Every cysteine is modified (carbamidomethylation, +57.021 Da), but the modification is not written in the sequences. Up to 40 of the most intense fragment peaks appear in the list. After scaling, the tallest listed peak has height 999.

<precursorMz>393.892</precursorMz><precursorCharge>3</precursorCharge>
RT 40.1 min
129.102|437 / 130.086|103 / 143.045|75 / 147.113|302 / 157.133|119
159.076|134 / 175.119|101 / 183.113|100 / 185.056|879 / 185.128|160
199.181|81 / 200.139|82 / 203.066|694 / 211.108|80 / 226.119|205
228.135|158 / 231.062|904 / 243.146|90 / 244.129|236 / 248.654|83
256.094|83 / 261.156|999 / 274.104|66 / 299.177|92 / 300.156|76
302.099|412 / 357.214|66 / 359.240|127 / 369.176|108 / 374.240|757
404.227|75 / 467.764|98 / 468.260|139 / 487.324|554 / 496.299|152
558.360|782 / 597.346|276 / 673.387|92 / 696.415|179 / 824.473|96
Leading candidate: LNQQVTHALR (confidence 99%)
Explained intensity: 17%
Bond coverage: 7 of 9
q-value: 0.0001
Source protein: Serine acetyltransferase (GQ588_12585, A0A857DLW5)
Neutral mass: 1178.654 Da
Stretches of unproven order: L1-N2, A8-L9
Peaks accounted for: y(1) at 175.119 | a(2) at 200.139 | b(2)-NH3 at 211.108 | b(2) at 228.135 | y(4)(2+) at 248.654 | y(5)(2+) at 299.177 | y(3) at 359.240 | y(7)-NH3(2+) at 404.227 | y(8)-H2O(2+) at 467.764 | y(8)-NH3(2+) at 468.260 | y(4) at 496.299 | y(5) at 597.346 | y(6) at 696.415 | y(7) at 824.473
Probable co-eluting peptide: DDALINK (2+), giving y(1) at 147.113 | b(2) at 231.062 | y(2) at 261.156 | b(3) at 302.099 | y(3) at 374.240 | y(4) at 487.324 | y(5) at 558.360 | y(6) at 673.387

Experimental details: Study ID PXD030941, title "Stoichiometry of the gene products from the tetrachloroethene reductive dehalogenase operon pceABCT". The sample was prepared from Dehalobacter restrictus. Protease: trypsin. Mass spectrometer: Orbitrap Exploris 480. Fragmentation method: HCD.